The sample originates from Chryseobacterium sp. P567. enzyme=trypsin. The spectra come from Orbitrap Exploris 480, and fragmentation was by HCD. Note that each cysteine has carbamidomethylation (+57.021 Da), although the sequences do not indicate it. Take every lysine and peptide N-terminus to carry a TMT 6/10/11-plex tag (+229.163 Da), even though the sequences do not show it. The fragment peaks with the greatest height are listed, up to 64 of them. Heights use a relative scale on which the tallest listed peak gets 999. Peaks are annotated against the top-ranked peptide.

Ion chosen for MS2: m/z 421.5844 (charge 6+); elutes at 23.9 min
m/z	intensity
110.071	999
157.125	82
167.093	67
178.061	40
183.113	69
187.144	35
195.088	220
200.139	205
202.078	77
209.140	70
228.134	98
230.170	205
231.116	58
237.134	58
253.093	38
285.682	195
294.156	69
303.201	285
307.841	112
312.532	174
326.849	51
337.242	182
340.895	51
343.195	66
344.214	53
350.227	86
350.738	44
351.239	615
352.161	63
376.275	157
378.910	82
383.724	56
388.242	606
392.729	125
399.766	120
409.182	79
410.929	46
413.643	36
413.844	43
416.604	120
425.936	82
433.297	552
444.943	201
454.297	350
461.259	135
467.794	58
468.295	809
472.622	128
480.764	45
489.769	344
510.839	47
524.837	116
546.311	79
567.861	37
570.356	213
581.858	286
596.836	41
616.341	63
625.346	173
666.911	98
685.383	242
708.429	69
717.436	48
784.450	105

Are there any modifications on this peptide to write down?
No modifications to list.

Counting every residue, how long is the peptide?
Its length is 17 residues.

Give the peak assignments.
y1+ +K at 376.275, y2+ +G at 433.297, y3+ +H at 570.356, y3++ at 285.682, y4+ +D at 685.383, y4++ at 343.195, y5+ +V at 784.450, y5++ at 392.729, y6++ +H at 461.259, y6+++ at 307.841, y7++ +G at 489.769, y7+++ at 326.849, y8++ +I at 546.311, y9++ +T at 596.836, y10++ +G at 625.346, b1+ +N at 344.214, b2++ +K at 351.239, b3++ +P at 399.766, b4++ +H at 468.295, b4+++ at 312.532, b5++ +L at 524.837, b5+++ at 350.227, b6++ +N at 581.858, b6+++ at 388.242, b7+++ +I at 425.936, b8++ +G at 666.911, b8+++ at 444.943, b9++ +T at 717.436, y5-H2O++ at 383.724, y7-H2O++ at 480.764, y10-H2O++ at 616.341, b9-H2O++ at 708.429, internal-GH-CO at 167.093, internal-GH at 195.088, internal-LN-CO at 200.139, internal-HV-CO at 209.140, internal-LN at 228.134, internal-HV at 237.134, internal-DH at 253.093, internal-GHV at 294.156, internal-HVD at 352.161, internal-GHVD at 409.182, Imm-H at 110.071, tag ion at 230.170

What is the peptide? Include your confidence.
1. NKPHLNIGTIGHVDHGK (very high, 99%)

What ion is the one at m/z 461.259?
Ion: y6++. m/z: 461.259. Corresponds to the last 6 residues (HVDHGK), charge 2+.

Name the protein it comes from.
Elongation factor Tu (tuf, A0A1Z3W546, Chryseobacterium indologenes), residues 9 to 25; the same sequence is also encoded elsewhere (other genes: 1).